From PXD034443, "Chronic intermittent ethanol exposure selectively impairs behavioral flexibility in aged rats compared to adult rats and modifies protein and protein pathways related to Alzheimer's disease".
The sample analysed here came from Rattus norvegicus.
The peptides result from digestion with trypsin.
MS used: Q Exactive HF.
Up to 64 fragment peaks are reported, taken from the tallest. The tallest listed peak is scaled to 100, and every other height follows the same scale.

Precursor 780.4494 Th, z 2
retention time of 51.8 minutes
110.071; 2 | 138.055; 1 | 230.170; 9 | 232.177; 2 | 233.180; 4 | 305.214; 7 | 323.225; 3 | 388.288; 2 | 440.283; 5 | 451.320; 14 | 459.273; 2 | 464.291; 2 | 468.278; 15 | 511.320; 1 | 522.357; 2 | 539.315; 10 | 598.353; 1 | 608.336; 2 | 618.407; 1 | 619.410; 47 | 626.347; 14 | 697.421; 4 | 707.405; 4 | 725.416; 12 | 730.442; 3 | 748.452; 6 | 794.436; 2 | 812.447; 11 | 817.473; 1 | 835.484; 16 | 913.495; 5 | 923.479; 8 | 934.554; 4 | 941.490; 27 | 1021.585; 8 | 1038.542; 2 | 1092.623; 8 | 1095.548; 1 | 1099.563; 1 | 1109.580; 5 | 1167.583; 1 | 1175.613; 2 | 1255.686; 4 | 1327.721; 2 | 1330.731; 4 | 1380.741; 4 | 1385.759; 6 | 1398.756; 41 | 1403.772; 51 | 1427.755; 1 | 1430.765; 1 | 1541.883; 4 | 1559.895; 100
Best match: [+304.2071]-YASVSEPAK[+304.2071] (0.99)
Molecular formula: C58[13C]14H116N12[15N]4O21
Calculated mass: 1558.8852 Da
Error: -0.6 ppm
Explained intensity: 70%
Protein match: Phospholipase A-2-activating protein (Plaa, P54319)
Residues: 775-783
Precursor neutral mass: 1558.884 Da
Stretches of unproven order: none
Marked peaks: 305.214 tag ion, 440.283 a1, 451.320 y1, 468.278 b1, 511.320 a2, 522.357 y2, 539.315 b2, 598.353 a3, 608.336 b3-H2O, 619.410 y3, 626.347 b3, 697.421 a4, 707.405 b4-H2O, 725.416 b4, 730.442 y4-H2O, 748.452 y4, 794.436 b5-H2O, 812.447 b5, 817.473 y5-H2O, 835.484 y5, 913.495 a6, 923.479 b6-H2O, 934.554 y6, 941.490 b6, 1021.585 y7, 1038.542 b7, 1092.623 y8, 1109.580 b8, 1559.895 prec